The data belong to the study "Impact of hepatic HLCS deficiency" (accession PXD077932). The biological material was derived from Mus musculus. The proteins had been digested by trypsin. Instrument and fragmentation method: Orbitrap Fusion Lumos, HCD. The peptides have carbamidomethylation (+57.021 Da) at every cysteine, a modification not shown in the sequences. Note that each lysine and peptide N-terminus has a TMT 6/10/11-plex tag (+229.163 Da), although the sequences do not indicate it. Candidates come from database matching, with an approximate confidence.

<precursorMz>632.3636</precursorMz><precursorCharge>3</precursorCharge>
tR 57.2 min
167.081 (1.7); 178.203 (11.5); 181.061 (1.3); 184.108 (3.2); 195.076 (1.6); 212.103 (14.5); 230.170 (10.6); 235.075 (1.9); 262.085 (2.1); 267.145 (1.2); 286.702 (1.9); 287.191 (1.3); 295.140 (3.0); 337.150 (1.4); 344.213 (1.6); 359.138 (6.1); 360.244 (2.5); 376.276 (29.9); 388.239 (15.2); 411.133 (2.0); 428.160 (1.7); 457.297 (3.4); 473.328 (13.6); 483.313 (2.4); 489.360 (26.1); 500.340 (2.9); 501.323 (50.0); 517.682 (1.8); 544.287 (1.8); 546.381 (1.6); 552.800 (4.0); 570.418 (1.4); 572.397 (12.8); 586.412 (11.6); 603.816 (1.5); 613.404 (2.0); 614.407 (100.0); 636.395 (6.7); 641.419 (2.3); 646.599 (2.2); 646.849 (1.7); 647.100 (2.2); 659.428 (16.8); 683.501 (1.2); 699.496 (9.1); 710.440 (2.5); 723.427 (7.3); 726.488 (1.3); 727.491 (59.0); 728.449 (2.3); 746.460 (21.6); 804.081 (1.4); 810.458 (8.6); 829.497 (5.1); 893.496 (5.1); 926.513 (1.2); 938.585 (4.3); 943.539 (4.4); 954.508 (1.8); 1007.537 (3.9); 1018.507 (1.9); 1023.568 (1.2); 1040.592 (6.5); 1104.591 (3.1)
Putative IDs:
1. GTILLPNM[Oxidation]SSM[Oxidation]LK (0.50)
2. GTILIPNM[Oxidation]SSM[Oxidation]LK (0.50)
Marked peaks (first sequence):
y1: 376.276
y2: 489.360
y3: 636.395
y4: 723.427
y5: 810.458
b1: 287.191
b2: 388.239
b3: 501.323
b4: 614.407
b5: 727.491
b7: 938.585
y3-64: 572.397
y4-64: 659.428
y5-64: 746.460
y6-64: 893.496
y7-64: 1007.537
y8-64: 1104.591
b3-18: 483.313
a2: 360.244
a3: 473.328
a4: 586.412
a5: 699.496
int(PN-28): 184.108
int(PN): 212.103
int(M[Oxidation]S): 235.075
int(NM[Oxidation]): 262.085
int(PNM[Oxidation]): 359.138
tag ion: 230.170